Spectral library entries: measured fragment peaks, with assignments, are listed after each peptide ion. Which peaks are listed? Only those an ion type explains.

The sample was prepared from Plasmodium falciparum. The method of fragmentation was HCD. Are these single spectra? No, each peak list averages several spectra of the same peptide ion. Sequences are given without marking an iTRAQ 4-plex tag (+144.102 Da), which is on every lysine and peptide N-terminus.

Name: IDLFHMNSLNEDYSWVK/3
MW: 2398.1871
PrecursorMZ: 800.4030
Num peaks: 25
110.071 28 immonium H
136.076 23 immonium Y
145.109 25 tag ion
159.091 7 immonium W
183.112 6 internal SL-H2O
201.123 7 internal SL
258.193 6 b1
291.215 100 y1
373.220 35 b2
385.719 14 b5++
390.283 63 y2
458.308 8 a3
486.303 43 b3
508.259 27 b7++
542.771 37 b8-H2O++
551.777 23 b8++
576.363 30 y3
605.377 27 a4
633.372 64 b4
663.394 40 y4
742.439 10 a5
770.429 18 b5
787.377 10 b12++
826.459 21 y5
941.478 7 y6
Est. probability: 99%

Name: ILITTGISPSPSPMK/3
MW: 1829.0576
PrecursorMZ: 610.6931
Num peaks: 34
145.109 27 tag ion
157.098 47 internal SP-CO
167.083 12 internal SP-H2O
185.093 57 internal SP
201.125 8 internal IS
230.199 7 a1
254.115 7 internal SPS-H2O
258.147 7 internal GIS
258.195 19 b1
260.159 44 y3++
272.126 9 internal SPS
291.217 69 y1
303.676 7 y4++
352.203 25 y5++
369.179 4 internal SPSP
371.280 49 b2
395.719 5 y6++
422.259 21 y2
456.370 10 a3
484.365 46 b3
519.312 100 y3
567.403 19 b4-H2O
585.414 12 b4
606.345 25 y4
668.455 7 b5-H2O
685.389 4 y5-H2O
686.462 4 b5
703.398 44 y5
725.474 31 b6-H2O
743.485 25 b6
790.431 12 y6
856.570 4 b7
887.485 14 y7
925.591 4 b8-H2O
Est. probability: 99%

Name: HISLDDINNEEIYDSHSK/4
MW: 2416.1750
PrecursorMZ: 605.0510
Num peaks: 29
102.056 28 immonium E
110.072 60 immonium H
136.077 74 immonium Y
145.109 32 tag ion
173.130 22 internal IS-CO
201.125 22 internal IS
215.141 21 internal EI-CO
226.084 9 internal NE-H2O
228.136 8 internal IN
229.094 10 internal NN
243.136 21 internal EI
244.095 13 internal NE
259.094 9 internal EE
282.171 13 b1
291.217 100 y1
301.675 12 y4++
378.250 39 y2
395.257 17 b2
413.218 18 b6++
440.721 20 y6++
464.277 12 b3-H2O
482.289 11 b3
497.265 10 y7++
515.308 10 y3
602.344 19 y4
710.403 10 b5
717.370 15 y5
825.430 36 b6
880.436 19 y6
Est. probability: 99%

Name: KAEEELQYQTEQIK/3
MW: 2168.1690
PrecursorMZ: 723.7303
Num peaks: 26
136.076 25 immonium Y
145.109 23 tag ion
242.149 10 internal LQ
291.215 91 y1
309.193 21 b3++
373.717 39 b4++
404.299 39 y2
438.239 90 b5++
494.781 56 b6++
514.347 8 y3-H2O
515.331 36 y3-NH3
532.359 17 y3
549.806 7 b7-H2O++
558.811 100 b7++
617.389 11 b3
640.342 11 b8++
643.391 9 y4-H2O
661.400 26 y4
704.373 8 b9++
746.427 13 b4
762.446 41 y5
873.476 14 y6-NH3
875.474 33 b5
890.501 14 y6
988.555 14 b6
1053.573 10 y7
Est. probability: 99%